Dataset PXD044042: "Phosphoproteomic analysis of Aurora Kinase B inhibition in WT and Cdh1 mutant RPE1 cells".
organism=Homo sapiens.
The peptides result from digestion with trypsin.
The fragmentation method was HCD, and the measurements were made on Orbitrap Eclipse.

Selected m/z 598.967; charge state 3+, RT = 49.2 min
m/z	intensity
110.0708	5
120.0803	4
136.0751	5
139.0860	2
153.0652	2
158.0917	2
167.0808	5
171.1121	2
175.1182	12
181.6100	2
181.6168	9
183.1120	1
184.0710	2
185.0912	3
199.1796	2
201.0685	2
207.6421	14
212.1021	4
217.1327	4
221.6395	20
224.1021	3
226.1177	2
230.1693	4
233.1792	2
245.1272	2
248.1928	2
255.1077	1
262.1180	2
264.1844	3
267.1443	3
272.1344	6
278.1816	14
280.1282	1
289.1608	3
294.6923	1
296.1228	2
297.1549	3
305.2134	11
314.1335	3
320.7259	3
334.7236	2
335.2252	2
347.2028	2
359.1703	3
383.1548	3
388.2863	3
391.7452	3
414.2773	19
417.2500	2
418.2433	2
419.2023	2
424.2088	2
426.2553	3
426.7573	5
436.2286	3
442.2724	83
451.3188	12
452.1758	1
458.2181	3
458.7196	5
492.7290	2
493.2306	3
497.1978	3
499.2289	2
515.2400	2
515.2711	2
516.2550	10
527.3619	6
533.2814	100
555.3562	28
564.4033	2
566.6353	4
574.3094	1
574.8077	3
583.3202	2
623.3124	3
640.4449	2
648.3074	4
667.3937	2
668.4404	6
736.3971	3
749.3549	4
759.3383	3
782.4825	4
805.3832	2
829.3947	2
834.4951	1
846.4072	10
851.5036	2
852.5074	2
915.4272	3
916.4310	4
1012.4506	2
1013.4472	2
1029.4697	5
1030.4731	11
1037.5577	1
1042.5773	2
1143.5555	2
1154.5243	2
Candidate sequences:
1. (+304.21)-HLLNS(+79.97)PTDPFNR (confidence 0.99)
Modifications: a TMTpro tag on the N-terminus and phosphorylation on S5
Matched intensity: 68%
Bonds covered: 11 of 11
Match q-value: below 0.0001
Protein: Ubiquitin conjugation factor E4 B (UBE4B, O95155)
Protein positions: 1261-1272
Species: Homo sapiens
Fragment ions:
175.1182  y1
289.1608  y2
436.2286  y3
533.2814  y4
267.1443  y4^2
648.3074  y5
749.3549  y6
846.4072  y7
442.2724  b1
221.6395  b1^2
555.3562  b2
278.1816  b2^2
668.4404  b3
334.7236  b3^2
782.4825  b4
391.7452  b4^2
158.0917  y1-NH3
272.1344  y2-NH3
419.2023  y3-NH3
515.2711  y4-H2O
516.2550  y4-NH3
915.4272  y8-H3PO4
458.2181  y8-H3PO4^2
1029.4697  y9-H3PO4
515.2400  y9-H3PO4^2
851.5036  b5-H3PO4
426.2553  b5-H3PO4^2
414.2773  a1
527.3619  a2
640.4449  a3
217.1327  internal PF-CO
245.1272  internal PF
262.1180  internal FN
296.1228  internal PTD-H2O
314.1335  internal PTD
359.1703  internal PFN
110.0708  immonium H
120.0803  immonium F
305.2134  intact tag